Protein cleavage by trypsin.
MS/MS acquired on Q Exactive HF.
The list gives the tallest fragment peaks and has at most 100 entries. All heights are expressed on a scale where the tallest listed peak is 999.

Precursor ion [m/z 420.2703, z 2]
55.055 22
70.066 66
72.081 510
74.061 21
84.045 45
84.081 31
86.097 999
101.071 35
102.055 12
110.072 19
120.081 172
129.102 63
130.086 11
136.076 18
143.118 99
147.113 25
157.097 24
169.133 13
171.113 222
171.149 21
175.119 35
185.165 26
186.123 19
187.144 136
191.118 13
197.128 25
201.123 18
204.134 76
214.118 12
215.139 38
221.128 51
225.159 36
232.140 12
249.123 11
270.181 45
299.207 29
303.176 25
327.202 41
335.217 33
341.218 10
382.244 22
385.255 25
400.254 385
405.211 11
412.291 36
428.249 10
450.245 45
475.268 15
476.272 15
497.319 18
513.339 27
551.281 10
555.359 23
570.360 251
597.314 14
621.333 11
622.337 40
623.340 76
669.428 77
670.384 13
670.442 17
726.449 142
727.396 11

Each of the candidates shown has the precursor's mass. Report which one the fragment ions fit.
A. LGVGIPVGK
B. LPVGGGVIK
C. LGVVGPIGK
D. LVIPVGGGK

Answer: A
Matched b and y ions stand at 11 for A, 2 for B, 8 for C and 3 for D.

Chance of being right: 99%
Peak annotations: y1 = 147.11, y2 = 204.13, y4 = 400.25, y5 = 513.34, y6 = 570.36, y7 = 669.43, y7++ = 335.22, y8 = 726.45, b2 = 171.11, b3 = 270.18, b4 = 327.20, y1-H2O = 129.10, y1-NH3 = 130.09, y2-H2O = 186.12, y4-H2O = 382.24, a2 = 143.12, a4 = 299.21, GV internal = 157.10, PV-CO internal = 169.13, PV internal = 197.13, GVG internal = 214.12, immonium P = 70.07, immonium V = 72.08, immonium K-NH3 = 84.08, immonium L/I = 86.10